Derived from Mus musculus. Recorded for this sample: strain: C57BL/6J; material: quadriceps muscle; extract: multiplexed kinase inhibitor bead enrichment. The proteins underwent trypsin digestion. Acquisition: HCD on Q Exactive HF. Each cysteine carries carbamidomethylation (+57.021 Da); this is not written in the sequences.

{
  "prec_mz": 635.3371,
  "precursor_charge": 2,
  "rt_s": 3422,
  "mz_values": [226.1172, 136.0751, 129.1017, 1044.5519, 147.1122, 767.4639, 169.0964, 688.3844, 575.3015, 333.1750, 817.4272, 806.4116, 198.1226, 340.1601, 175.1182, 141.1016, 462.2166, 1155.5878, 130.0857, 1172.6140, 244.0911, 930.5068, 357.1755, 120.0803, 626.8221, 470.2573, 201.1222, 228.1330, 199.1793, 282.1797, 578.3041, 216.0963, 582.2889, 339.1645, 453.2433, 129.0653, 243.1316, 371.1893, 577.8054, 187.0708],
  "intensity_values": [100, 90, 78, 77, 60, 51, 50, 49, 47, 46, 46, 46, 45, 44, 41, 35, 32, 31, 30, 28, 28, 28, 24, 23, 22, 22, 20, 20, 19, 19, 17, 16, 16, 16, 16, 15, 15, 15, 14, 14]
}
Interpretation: PQNLEILEGEK - 0.99
Mass error: -1.2 ppm
Bond coverage: 9 of 10
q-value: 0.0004
Taxon: Mus musculus
Order not fixed by the main ion series: G9-E10
Fragment matches: 129.10 [y1-18]; 130.09 [y1-17]; 147.11 [y1]; 187.07 [internal EG]; 198.12 [a2]; 226.12 [b2]; 228.13 [internal NL]; 243.13 [internal LE]; 333.18 [y3]; 339.16 [internal NLE-18]; 340.16 [b3]; 357.18 [internal NLE]; 453.24 [b4]; 462.22 [y4]; 470.26 [internal NLEI]; 575.30 [y5]; 577.81 [y10-18(2+)]; 578.30 [y10-18(2+)+i]; 582.29 [b5]; 626.82 [precursor-17(2+)]; 688.38 [y6]; 817.43 [y7]; 930.51 [y8]; 1044.55 [y9]; 1155.59 [y10-17]; 1172.61 [y10]